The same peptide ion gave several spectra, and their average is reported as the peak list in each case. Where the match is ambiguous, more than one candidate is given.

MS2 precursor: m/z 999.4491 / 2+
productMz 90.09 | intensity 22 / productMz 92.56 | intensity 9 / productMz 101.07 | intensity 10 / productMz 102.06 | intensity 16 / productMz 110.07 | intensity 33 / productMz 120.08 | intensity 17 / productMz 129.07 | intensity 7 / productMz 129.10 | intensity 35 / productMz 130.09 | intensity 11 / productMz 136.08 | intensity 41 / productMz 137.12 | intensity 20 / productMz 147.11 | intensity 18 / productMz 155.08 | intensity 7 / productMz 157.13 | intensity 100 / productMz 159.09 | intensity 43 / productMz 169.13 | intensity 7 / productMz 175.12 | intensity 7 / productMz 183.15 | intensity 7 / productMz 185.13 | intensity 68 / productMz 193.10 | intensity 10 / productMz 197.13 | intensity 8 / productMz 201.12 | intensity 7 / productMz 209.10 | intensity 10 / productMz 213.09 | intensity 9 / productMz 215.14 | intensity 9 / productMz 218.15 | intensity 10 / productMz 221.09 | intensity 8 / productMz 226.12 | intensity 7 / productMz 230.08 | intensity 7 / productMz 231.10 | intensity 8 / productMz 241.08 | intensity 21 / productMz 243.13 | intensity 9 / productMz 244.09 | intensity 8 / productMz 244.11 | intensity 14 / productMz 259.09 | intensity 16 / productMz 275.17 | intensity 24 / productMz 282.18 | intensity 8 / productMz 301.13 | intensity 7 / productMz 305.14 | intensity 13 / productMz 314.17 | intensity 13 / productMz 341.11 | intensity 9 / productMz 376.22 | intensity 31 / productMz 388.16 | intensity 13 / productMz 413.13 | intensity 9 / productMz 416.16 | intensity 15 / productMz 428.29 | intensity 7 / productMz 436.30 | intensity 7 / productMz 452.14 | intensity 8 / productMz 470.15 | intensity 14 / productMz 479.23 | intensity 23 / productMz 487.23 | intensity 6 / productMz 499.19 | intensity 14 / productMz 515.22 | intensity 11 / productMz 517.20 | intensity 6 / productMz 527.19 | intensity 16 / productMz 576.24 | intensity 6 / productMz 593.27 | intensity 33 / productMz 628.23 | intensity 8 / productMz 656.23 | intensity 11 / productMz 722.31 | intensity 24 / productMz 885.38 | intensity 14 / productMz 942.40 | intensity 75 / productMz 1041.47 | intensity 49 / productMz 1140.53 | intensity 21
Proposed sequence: AIEEN(deam)GGWVVGYENCTGAK
Confidence: 0.99
Formula: C86H128N22O31S
Explained intensity: 72%
From protein: Putative dehydratase subunit YjiM (yjiM, P39384)
Location: 259-277
Species: Escherichia coli
Peak annotations: {"101.07": "GA-CO internal", "102.06": "Imm-E", "129.07": "GA internal", "129.10": "y1-H2O+", "130.09": "y1-NH3+", "136.08": "Imm-Y", "147.11": "y1+", "157.13": "a2+", "159.09": "Imm-W", "185.13": "b2+", "193.10": "GY-CO internal", "201.12": "y2-NH3+", "215.14": "IE-CO internal", "218.15": "y2+", "221.09": "GY internal", "230.08": "N(deam)GG internal", "231.10": "EE-CO internal", "241.08": "EE-H2O internal", "243.13": "IE internal", "244.09": "EN internal", "244.11": "GW internal", "259.09": "EE internal", "275.17": "y3+", "301.13": "GGW internal", "314.17": "b3+", "376.22": "y4+", "416.16": "N(deam)GGW internal", "479.23": "y5+", "576.24": "y6-NH3+", "593.27": "y6+", "722.31": "y7+", "885.38": "y8+", "942.40": "y9+", "1041.47": "y10+", "1140.53": "y11+"}

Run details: Derived from Escherichia coli. The spectra were recorded with HCD fragmentation.